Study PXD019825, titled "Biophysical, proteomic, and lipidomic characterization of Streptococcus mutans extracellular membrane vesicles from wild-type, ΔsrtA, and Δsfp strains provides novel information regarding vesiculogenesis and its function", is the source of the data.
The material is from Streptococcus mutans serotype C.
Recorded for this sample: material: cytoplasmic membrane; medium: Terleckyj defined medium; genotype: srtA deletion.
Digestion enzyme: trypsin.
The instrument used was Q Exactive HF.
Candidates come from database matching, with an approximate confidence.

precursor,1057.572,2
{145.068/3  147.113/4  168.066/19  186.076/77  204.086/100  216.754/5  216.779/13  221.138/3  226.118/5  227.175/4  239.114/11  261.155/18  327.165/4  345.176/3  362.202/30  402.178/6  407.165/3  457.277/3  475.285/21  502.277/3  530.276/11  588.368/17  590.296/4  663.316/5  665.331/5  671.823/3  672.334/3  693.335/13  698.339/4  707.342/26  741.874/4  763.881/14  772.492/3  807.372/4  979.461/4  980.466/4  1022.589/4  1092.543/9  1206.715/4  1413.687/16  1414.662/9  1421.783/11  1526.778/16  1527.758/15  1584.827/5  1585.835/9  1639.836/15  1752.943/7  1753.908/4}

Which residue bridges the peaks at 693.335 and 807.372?
Peak-to-peak difference 114.037; matches asparagine (N), residue mass 114.043.

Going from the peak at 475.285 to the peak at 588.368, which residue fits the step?
The separation is 113.083, consistent with leucine or isoleucine (L/I) at residue mass 113.084.

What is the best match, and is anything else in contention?
KYTHYNTALSYALLLTNK
Chance of being right: 99%

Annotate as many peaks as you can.
y1 (147.113), y2 (261.155), y3 (362.202), y4 (475.285), y5 (588.368), y7 (772.492), y9 (1022.589), y11 (1206.715), y13 (1421.783), b4 (530.276), b5 (693.335), b6 (807.372), b8 (979.461), b9 (1092.543), b10 2+ (590.296), b11 2+ (671.823), b12 (1413.687), b12 2+ (707.342), b13 (1526.778), b13 2+ (763.881), b14 (1639.836), b15 (1752.943), y3-NH3 (345.176), y4-H2O (457.277), b11-NH3 2+ (663.316), b12-H2O 2+ (698.339), a4 (502.277), int(LL) (227.175), int(TH) (239.114), int(YTH) (402.178), b8 M+1 (980.466)

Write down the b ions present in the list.
b4, b5, b6, b8, b9, b10, b11, b12, b13, b14 and b15.

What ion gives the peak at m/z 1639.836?
The ion b14 accounts for m/z 1639.836: the first 14 residues (KYTHYNTALSYALL), charge 1+.

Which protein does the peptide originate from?
Glucosyltransferase-I (gtfB, P08987), residues 608 to 625 (not unique: other genes encoding it, 1).